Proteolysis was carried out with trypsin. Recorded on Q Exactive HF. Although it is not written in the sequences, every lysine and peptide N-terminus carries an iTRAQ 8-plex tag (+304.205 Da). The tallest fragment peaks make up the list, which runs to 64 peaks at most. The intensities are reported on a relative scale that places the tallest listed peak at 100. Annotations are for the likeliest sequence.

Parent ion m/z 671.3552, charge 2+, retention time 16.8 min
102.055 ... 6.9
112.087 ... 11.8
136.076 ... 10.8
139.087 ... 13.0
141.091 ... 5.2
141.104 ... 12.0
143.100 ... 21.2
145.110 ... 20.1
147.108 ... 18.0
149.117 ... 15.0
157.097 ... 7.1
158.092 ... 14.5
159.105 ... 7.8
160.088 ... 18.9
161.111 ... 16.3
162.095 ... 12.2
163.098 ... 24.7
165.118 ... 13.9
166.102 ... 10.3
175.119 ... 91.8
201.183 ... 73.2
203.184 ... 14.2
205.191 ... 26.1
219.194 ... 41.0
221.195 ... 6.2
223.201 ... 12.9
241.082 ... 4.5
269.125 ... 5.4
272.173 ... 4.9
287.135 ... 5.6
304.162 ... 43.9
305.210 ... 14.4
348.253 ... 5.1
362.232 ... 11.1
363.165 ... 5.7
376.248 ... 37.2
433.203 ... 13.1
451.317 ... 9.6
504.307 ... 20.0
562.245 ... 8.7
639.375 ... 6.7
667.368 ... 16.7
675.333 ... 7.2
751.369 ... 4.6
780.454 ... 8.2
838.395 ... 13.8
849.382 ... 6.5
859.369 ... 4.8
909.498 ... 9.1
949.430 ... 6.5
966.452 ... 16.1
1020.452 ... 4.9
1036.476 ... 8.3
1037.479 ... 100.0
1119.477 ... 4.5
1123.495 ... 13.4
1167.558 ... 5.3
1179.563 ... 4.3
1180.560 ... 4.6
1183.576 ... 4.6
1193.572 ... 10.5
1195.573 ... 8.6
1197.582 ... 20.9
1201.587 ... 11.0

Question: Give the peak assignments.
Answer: 175.119 y1 +R; 304.162 y2 +E; 433.203 y3 +E; 562.245 y4 +E; 675.333 y5 +I; 838.395 y6 +Y; 966.452 y7 +Q; 376.248 b1 +A; 504.307 b2 +Q; 667.368 b3 +Y; 780.454 b4 +I; 909.498 b5 +E; 158.092 y1-NH3; 287.135 y2-NH3; 949.430 y7-NH3; 348.253 a1; 639.375 a3; 102.055 Imm-E; 112.087 Imm-R-NH3; 136.076 Imm-Y; 305.210 whole tag

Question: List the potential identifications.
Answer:
1. AQYIEEER 0.90

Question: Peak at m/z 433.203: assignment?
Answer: m/z: 433.203 | Ion: y3 | Description: the last 3 residues (EER), charge 1+